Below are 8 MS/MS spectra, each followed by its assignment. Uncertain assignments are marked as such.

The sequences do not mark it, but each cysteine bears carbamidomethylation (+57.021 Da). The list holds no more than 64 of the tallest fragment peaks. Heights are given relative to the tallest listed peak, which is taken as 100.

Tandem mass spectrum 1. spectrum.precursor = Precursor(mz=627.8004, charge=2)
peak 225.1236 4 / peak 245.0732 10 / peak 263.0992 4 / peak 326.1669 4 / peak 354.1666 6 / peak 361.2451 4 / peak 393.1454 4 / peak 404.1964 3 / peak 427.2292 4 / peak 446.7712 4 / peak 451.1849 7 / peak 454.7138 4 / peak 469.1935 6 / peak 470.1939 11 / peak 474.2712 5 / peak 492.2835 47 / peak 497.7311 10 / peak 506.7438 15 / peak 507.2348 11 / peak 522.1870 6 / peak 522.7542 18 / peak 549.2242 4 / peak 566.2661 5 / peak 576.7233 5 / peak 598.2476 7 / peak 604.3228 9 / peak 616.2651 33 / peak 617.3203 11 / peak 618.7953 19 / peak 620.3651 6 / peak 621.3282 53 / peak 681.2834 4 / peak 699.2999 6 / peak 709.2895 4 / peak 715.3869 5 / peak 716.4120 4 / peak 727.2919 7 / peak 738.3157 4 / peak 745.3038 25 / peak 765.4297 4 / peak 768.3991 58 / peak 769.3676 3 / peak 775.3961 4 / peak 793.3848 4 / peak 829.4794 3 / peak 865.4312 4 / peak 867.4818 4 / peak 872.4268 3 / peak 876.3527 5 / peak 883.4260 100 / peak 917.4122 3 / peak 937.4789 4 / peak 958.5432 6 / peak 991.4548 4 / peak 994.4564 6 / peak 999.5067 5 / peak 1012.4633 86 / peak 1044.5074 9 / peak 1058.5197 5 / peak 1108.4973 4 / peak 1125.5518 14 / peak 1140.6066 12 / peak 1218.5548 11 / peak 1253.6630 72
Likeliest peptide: ELEDFEMK(hib)K (favoured); alternatively ELEDFEMKK(hib) (outside chance)
Protein's organism: Mus musculus
Fragment matches for the leading candidate:
mz,ion
225.1236,b2-H2O
354.1666,b3-H2O
361.2451,y2
469.1935,b4-H2O
492.2835,y3
497.7311,y7-H2O++
506.7438,y7++
616.2651,b5-H2O
618.7953,precursor-H2O++
621.3282,y4
745.3038,b6-H2O
768.3991,y5
876.3527,b7-H2O
883.4260,y6
994.4564,y7-H2O
1012.4633,y7
1108.4973,b8
1125.5518,y8

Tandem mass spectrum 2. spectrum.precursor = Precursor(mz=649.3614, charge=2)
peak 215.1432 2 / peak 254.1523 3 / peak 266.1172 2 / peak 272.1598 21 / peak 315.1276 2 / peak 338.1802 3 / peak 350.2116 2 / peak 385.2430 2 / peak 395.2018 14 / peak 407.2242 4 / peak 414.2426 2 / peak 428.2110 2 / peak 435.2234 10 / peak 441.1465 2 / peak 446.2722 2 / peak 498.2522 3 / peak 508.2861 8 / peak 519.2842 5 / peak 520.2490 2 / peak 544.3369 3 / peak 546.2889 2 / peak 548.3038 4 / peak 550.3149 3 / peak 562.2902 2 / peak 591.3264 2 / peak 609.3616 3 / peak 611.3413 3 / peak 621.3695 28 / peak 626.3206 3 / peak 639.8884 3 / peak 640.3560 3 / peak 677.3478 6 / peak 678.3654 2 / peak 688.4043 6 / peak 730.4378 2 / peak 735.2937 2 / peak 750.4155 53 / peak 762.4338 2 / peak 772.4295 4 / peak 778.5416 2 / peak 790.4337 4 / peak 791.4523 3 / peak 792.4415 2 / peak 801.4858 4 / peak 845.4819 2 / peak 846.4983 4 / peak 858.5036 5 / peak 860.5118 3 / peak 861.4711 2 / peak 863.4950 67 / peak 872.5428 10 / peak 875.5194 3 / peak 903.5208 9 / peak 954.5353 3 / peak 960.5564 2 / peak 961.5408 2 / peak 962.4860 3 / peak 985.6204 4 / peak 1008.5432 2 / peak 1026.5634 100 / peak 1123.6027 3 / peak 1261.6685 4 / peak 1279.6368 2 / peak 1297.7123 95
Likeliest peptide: GK(hib)YLELLGYR (probable)
Precursor error: +0.4 ppm; Protein's organism: Mus musculus
Fragment matches:
mz,ion
254.1523,b2-H2O
272.1598,b2
338.1802,y2
395.2018,y3
407.2242,a3
435.2234,b3
508.2861,y4
548.3038,b4
621.3695,y5
640.3560,precursor-H2O++
677.3478,b5
750.4155,y6
762.4338,a6
772.4295,b6-H2O
790.4337,b6
845.4819,y7-H2O
863.4950,y7
875.5194,a7
903.5208,b7
1008.5432,y8-H2O
1026.5634,y8
1123.6027,b9
1297.7123,precursor

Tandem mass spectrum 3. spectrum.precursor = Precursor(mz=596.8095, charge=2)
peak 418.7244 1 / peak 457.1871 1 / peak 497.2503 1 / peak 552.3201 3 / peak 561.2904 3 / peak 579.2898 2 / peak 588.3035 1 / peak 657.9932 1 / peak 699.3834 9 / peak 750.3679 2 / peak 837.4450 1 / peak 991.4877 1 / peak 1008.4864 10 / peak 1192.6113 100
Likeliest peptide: AIGDHFYK(hib)R (probable)
Precursor error: +0.7 ppm; Protein's organism: Mus musculus
Fragment matches:
mz,ion
418.7244,y5++
561.2904,y8++
699.3834,y4
1008.4864,y7
1192.6113,precursor

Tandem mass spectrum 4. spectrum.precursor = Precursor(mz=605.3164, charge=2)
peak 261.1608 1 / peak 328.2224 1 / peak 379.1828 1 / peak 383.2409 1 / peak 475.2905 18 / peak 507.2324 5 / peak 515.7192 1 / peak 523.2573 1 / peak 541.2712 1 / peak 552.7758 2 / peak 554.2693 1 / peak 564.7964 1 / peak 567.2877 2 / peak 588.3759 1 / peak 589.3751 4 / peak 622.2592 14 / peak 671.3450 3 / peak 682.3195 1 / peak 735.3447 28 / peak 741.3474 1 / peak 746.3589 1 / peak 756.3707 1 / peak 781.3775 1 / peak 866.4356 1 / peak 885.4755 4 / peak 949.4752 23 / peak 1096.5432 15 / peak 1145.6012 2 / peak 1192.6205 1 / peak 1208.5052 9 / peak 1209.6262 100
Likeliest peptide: IFK(hib)IDQM(ox)GR (probable)
Precursor error: -3.4 ppm; Protein's organism: Mus musculus
Fragment matches:
mz,ion
261.1608,b2
328.2224,int K(hib)I
475.2905,b3
507.2324,y4
588.3759,b4
622.2592,y5
671.3450,y6-CH4SO
735.3447,y6
885.4755,y7-CH4SO
949.4752,y7
1096.5432,y8
1209.6262,precursor

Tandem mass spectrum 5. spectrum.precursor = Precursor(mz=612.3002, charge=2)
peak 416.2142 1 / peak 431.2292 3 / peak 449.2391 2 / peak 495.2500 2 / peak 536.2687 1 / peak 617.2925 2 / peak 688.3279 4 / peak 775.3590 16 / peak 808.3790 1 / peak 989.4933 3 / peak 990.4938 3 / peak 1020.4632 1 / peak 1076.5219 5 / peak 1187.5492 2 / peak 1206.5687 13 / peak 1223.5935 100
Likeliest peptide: FSK(hib)SANSPDGK (probable)
Precursor error: +2.3 ppm; Protein's organism: Mus musculus
Fragment matches:
mz,ion
416.2142,y4
431.2292,b3-H2O
449.2391,b3
495.2500,y9++
536.2687,b4
617.2925,y6
688.3279,y7
775.3590,y8
808.3790,b7
989.4933,y9
990.4938,y9 isotope
1020.4632,b9
1076.5219,y10
1223.5935,precursor

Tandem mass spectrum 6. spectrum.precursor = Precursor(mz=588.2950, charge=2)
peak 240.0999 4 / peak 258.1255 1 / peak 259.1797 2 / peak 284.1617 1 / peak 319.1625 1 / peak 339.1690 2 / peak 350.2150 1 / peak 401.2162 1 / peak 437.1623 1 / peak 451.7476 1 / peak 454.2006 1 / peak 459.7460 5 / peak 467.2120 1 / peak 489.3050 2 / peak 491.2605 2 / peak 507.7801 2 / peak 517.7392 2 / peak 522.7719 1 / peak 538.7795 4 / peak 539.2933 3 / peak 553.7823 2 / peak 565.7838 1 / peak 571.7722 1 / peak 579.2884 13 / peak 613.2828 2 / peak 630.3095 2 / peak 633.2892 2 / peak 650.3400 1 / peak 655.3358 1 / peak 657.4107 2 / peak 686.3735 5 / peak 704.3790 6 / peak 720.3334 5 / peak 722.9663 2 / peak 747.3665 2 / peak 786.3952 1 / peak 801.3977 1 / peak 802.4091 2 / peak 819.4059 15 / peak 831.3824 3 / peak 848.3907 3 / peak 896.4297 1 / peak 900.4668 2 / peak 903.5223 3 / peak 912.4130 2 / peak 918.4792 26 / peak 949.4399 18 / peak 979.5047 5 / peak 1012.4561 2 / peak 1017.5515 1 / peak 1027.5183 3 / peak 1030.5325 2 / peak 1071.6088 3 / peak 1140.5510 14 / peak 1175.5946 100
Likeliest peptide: EQVDK(hib)DLDK (outside chance); alternatively EQVDKDLDK(hib) (outside chance)
Fragment matches for the leading candidate:
mz,ion
240.0999,b2-H2O
339.1690,b3-H2O
454.2006,b4-H2O
459.7460,y7++
579.2884,precursor-H2O++
686.3735,y5-H2O
704.3790,y5
801.3977,y6-H2O
819.4059,y6
896.4297,b7-H2O
900.4668,y7-H2O
918.4792,y7
1012.4561,b8-NH3

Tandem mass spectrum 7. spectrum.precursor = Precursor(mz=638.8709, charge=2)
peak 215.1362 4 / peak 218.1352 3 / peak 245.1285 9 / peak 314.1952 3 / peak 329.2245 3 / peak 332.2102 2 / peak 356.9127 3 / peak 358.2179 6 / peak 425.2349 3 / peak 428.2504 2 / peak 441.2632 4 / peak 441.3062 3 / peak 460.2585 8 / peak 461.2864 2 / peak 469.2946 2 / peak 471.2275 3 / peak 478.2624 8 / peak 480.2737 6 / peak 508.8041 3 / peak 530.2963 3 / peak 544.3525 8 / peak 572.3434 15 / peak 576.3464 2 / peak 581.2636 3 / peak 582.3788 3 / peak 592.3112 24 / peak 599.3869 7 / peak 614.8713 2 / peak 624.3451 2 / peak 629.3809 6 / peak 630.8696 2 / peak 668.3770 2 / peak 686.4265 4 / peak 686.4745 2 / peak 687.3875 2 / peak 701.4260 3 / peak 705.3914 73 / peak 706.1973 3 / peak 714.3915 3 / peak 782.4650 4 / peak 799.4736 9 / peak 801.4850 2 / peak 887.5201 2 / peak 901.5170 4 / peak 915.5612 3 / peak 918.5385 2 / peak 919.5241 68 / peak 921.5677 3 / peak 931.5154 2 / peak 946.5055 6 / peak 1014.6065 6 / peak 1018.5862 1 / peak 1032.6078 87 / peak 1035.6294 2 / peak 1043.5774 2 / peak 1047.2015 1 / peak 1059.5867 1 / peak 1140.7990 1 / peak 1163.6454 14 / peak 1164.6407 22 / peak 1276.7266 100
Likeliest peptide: IMLK(hib)LNPYAK (probable)
Precursor error: +0.9 ppm; Protein's organism: Mus musculus
Fragment matches:
mz,ion
245.1285,b2
358.2179,b3
441.3062,int LK(hib)L
460.2585,y7++
478.2624,y4
530.2963,b8++
544.3525,a4
572.3434,b4
592.3112,y5
705.3914,y6
799.4736,b6
919.5241,y7
1032.6078,y8
1059.5867,b8
1163.6454,y9
1276.7266,precursor

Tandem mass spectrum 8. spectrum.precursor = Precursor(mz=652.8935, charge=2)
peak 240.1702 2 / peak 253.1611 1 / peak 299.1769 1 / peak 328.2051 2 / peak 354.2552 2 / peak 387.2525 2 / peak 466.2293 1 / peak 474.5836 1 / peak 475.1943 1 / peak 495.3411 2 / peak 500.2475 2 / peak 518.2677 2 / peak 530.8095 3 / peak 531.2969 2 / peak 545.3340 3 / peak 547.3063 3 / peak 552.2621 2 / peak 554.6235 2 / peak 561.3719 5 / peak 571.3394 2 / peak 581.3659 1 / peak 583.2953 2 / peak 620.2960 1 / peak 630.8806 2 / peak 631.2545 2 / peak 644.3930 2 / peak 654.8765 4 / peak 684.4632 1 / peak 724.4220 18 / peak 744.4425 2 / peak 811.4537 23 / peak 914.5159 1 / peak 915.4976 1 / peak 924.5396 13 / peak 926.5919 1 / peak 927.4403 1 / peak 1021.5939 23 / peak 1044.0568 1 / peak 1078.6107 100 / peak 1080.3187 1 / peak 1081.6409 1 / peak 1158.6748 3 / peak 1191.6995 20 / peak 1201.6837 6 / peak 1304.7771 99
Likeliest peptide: ILGPLSYSK(hib)IK (favoured); alternatively ILGPLSYSKIK(hib) (outside chance)
Protein's organism: Mus musculus
Fragment matches for the leading candidate:
mz,ion
530.8095,y9-H2O++
531.2969,y9-NH3++
552.2621,int SYSK(hib)
581.3659,b6
724.4220,y5
811.4537,y6
924.5396,y7
1021.5939,y8
1078.6107,y9
1158.6748,b10
1191.6995,y10
1304.7771,precursor

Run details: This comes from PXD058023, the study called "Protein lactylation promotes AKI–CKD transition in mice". The sample was obtained from Mus musculus. enzyme=trypsin. The spectra were recorded on timsTOF Pro. Peaks come from MaxQuant's processed lists, in which most multiply charged fragments are given as 1+.